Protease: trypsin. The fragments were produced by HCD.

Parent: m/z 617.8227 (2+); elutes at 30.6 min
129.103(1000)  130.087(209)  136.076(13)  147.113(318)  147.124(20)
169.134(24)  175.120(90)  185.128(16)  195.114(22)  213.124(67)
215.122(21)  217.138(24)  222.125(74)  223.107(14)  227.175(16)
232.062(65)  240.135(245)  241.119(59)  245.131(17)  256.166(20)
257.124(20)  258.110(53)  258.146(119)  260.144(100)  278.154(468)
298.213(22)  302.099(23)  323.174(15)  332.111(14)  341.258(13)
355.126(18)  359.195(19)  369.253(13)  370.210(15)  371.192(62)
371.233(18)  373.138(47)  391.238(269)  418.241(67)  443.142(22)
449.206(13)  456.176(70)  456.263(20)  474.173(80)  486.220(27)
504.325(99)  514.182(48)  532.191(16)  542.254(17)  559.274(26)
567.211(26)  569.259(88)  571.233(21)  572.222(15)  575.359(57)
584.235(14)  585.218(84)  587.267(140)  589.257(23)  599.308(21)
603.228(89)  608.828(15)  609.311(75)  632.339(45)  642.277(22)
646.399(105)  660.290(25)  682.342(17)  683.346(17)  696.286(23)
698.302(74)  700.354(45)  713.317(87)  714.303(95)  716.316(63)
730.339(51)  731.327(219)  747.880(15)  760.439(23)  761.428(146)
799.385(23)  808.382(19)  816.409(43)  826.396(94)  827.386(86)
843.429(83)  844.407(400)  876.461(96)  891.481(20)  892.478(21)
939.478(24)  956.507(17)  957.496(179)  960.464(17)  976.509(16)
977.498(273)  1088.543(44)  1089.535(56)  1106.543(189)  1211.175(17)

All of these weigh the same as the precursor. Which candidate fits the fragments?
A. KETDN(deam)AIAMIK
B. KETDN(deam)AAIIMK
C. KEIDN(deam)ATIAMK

B fits best.

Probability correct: 0.99
Labelled peaks: 129.103 [y1-H2O], 130.087 [y1-NH3], 147.113 [y1], 185.128 [internal AI], 217.138 [internal IM-CO], 227.175 [internal II], 240.135 [b2-H2O], 241.119 [b2-NH3], 245.131 [internal IM], 256.166 [internal AAI], 258.110 [internal N(deam)AA], 258.146 [b2], 260.144 [y2-H2O], 278.154 [y2], 298.213 [internal AII], 302.099 [internal DN(deam)A], 332.111 [internal TDN(deam)], 359.195 [b3], 369.253 [internal AAII], 371.192 [internal N(deam)AAI], 373.138 [internal DN(deam)AA], 391.238 [y3], 504.325 [y4], 571.233 [b5-H2O], 572.222 [b5-NH3], 575.359 [y5], 589.257 [b5], 608.828 [precursor-H2O++], 609.311 [precursor-NH3++], 642.277 [b6-H2O], 646.399 [y6], 660.290 [b6], 713.317 [b7-H2O], 714.303 [b7-NH3], 731.327 [b7], 761.428 [y7], 816.409 [a8], 826.396 [b8-H2O], 827.386 [b8-NH3], 844.407 [b8], 876.461 [y8], 939.478 [b9-H2O], 957.496 [b9], 960.464 [y9-NH3], 977.498 [y9], 1088.543 [b10], 1089.535 [y10-NH3], 1106.543 [y10]